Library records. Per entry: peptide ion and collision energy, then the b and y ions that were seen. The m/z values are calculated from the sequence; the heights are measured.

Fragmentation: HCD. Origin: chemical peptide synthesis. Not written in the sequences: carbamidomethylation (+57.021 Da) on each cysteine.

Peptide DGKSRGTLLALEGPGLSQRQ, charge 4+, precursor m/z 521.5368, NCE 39
147.076	5	y1
173.056	1	b2
259.638	1	y4(2+)
303.178	9	y2
393.217	24	y7(2+)
408.222	9	b8(2+)
421.728	3	y8(2+)
431.236	20	y3
464.764	16	b9(2+)
500.283	36	b10(2+)
518.268	100	y4
544.284	2	b5
556.825	14	b11(2+)
621.346	2	b12(2+)
631.352	27	y5
649.857	6	b13(2+)
688.374	70	y6
702.353	2	b7
785.426	12	y7
815.437	9	b8
842.448	10	y8
928.521	11	b9
999.558	25	b10
1112.642	5	b11
1241.685	3	b12
1298.706	3	b13

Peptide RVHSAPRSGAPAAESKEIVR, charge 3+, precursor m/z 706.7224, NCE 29
175.119	100	y1
256.177	8	b2
387.271	41	y3
393.236	10	b3
402.733	40	b7(2+)
446.249	11	b8(2+)
474.760	11	b9(2+)
501.783	21	y9(2+)
510.278	28	b10(2+)
550.309	47	y10(2+)
551.305	17	b5
694.363	68	b14(2+)
731.441	36	y6
737.879	20	b15(2+)
784.431	12	y15(2+)
801.927	19	b16(2+)
819.950	10	y16(2+)
860.484	8	y7
863.466	24	y17(2+)
866.448	54	b17(2+)
922.990	15	b18(2+)
931.521	17	y8
931.995	28	y18(2+)
972.524	56	b19(2+)
981.529	54	y19(2+)
1002.558	24	y9
1099.611	38	y10
1314.701	13	y13

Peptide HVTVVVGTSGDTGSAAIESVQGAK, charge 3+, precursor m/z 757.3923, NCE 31
147.113	12	y1
237.135	42	b2
275.171	34	y3
318.197	4	b6(2+)
338.182	8	b3
346.708	6	b7(2+)
397.232	6	b8(2+)
403.230	27	y4
416.232	4	y8(2+)
437.251	28	b4
502.298	16	y5
536.319	76	b5
577.296	29	b12(2+)
589.330	58	y6
605.807	5	b13(2+)
635.388	76	b6
649.323	9	b14(2+)
667.333	5	y14(2+)
692.409	22	b7
718.373	100	y7
720.360	8	b16(2+)
793.457	31	b8
831.457	90	y8
880.489	9	b9
902.494	96	y9
937.510	7	b10
973.531	44	y10
1052.537	25	b11
1060.563	22	y11
1117.585	38	y12
1153.585	4	b12
1210.606	6	b13
1218.632	11	y13
1297.638	4	b14
1390.681	4	y15
1439.713	11	b16
1477.713	3	y16

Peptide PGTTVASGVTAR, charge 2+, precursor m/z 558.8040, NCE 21
155.081	8	b2
175.119	1	y1
256.129	14	b3
347.204	8	y3
357.177	14	b4
446.272	4	y4
456.245	37	b5
481.767	4	y10(2+)
503.294	24	y5
527.282	19	b6
590.326	46	y6
614.314	8	b7
661.363	100	y7
760.431	24	y8
770.404	5	b9
861.479	20	y9
962.527	10	y10
1019.548	13	y11

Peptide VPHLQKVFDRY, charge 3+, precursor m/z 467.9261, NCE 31
182.081	5	y1
197.128	10	b2
300.642	3	y4(2+)
334.187	6	b3
338.182	18	y2
350.177	5	y5(2+)
352.216	16	b6(2+)
401.750	2	b7(2+)
414.224	5	y6(2+)
447.271	3	b4
453.209	18	y3
478.253	2	y7(2+)
534.795	21	y8(2+)
575.330	5	b5
600.278	100	y4
603.325	69	y9(2+)
651.851	56	y10(2+)
699.346	30	y5
703.425	5	b6
827.441	13	y6
955.500	15	y7
1068.584	13	y8

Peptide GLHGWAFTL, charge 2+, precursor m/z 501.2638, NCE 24
132.102	43	y1
233.150	82	y2
308.172	4	b3
365.193	2	b4
380.218	4	y3
385.193	8	b7(2+)
435.716	31	b8(2+)
551.273	8	b5
622.310	29	b6
769.378	100	b7
870.426	58	b8

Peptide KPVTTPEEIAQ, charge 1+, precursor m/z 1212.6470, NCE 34
147.076	8	y1
218.114	12	y2
226.155	21	b2
325.223	51	b3
331.198	4	y3
426.271	37	b4
460.240	4	y4
527.319	100	b5
589.283	2	y5
624.372	3	b6
686.336	52	y6
753.414	14	b7
787.383	8	y7
882.457	41	b8
888.431	2	y8
995.541	33	b9
1066.578	28	b10
1084.552	7	y10

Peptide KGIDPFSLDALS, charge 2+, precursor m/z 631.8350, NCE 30
106.050	5	y1
219.134	18	y2
299.208	3	b3
373.198	3	b7(2+)
414.235	18	b4
429.740	3	b8(2+)
487.253	27	b9(2+)
511.287	1	b5
522.772	12	b10(2+)
579.314	3	b11(2+)
658.356	14	b6
745.388	17	b7
858.472	10	b8
973.499	42	b9
1044.536	100	b10
1157.620	4	b11

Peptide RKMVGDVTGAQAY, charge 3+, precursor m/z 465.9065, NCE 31
182.081	100	y1
253.118	27	y2
344.184	3	b6(2+)
393.718	3	b7(2+)
416.244	2	b3
444.242	8	b8(2+)
472.753	34	b9(2+)
508.271	33	b10(2+)
515.312	3	b4
572.301	22	b11(2+)
607.819	10	b12(2+)
687.361	13	b6
786.429	7	b7
887.477	5	b8
944.498	5	b9
1015.535	12	b10

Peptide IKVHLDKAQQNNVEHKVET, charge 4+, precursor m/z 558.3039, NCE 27
120.066	44	y1
242.186	25	b2
307.169	12	y5(2+)
341.255	19	b3
463.925	12	b12(3+)
476.271	12	y4
478.314	6	b4
584.967	12	y15(3+)
613.330	38	y5
628.346	6	b16(3+)
630.654	56	y16(3+)
661.369	19	b17(3+)
663.326	6	y11(2+)
663.676	100	y17(3+)
695.383	50	b12(2+)
698.844	6	y12(2+)
704.383	31	b18(3+)
706.375	25	y18(3+)
742.373	38	y6
744.918	6	b13(2+)
809.439	12	b14(2+)
820.405	12	y14(2+)
876.947	12	y15(2+)
877.968	12	b15(2+)

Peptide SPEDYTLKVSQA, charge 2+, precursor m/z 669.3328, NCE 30
185.092	100	b2
218.114	38	y2
305.146	38	y3
314.135	46	b3
429.162	77	b4
532.309	38	y5
592.225	15	b5
625.817	62	y11(2+)
645.393	31	y6
746.441	62	y7
909.504	46	y8
1024.531	46	y9
1033.520	38	b9
1120.552	15	b10
1153.573	46	y10

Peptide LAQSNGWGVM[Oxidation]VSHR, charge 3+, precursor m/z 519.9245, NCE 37
175.119	60	y1
185.128	51	b2
249.643	5	y4(2+)
312.178	27	y2
313.187	12	b3
323.160	21	y5(2+)
372.695	7	y6(2+)
399.210	90	y3
400.219	13	b4
401.205	21	y7(2+)
494.245	11	y8(2+)
498.278	78	y4
522.756	16	y9(2+)
579.777	7	y10(2+)
623.293	12	y11(2+)
645.314	77	y5
687.323	2	y12(2+)
722.841	2	y13(2+)
744.382	22	y6
801.404	100	y7
814.384	6	b8
987.483	11	y8
1044.504	16	y9
1158.547	6	y10
1245.579	10	y11
1246.589	6	b12

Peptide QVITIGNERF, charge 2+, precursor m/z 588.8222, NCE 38
166.086	6	y1
228.134	40	b2
322.187	16	y2
341.218	7	b3
368.193	2	y6(2+)
442.266	1	b4
451.230	6	y3
506.283	5	b9(2+)
565.273	7	y4
622.294	100	y5
735.378	47	y6
836.426	89	y7
949.510	90	y8
1048.579	6	y9

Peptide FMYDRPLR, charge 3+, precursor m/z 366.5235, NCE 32
175.119	39	y1
271.182	54	y4(2+)
328.696	10	y5(2+)
385.256	39	y3
410.227	89	y6(2+)
475.747	100	y7(2+)